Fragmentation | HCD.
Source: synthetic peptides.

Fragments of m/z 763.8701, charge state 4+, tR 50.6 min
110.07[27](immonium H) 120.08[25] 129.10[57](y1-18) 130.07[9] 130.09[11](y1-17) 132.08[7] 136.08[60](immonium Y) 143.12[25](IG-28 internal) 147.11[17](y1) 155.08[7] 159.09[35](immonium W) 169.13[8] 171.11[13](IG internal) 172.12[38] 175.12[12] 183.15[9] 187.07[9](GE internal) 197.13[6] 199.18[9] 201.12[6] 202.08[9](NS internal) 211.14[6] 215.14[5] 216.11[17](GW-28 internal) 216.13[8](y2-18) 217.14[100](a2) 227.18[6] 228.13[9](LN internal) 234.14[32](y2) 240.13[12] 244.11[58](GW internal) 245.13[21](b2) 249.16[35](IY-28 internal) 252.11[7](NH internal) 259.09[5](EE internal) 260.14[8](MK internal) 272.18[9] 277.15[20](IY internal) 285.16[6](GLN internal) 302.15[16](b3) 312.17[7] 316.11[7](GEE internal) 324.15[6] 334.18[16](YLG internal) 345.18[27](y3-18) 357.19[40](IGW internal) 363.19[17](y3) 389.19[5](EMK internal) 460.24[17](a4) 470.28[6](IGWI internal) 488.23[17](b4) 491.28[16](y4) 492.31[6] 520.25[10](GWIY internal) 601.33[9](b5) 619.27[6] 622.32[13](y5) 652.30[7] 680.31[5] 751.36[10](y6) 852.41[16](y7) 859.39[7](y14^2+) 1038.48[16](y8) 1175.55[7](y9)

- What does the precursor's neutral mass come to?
  From (m/z − 1.00728) × 4 we get 3051.451 Da.

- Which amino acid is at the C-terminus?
  Residue: lysine (K).

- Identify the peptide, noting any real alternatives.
  MIGWIYLGLNSSGEELNHWTEMKESK
Reliability: firm

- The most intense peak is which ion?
  Peak m/z 217.14 -> a2: the first 2 residues (MI), charge 1+, minus CO.

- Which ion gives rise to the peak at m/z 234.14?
  The m/z 234.14 peak is y2, meaning the last 2 residues (SK), charge 1+.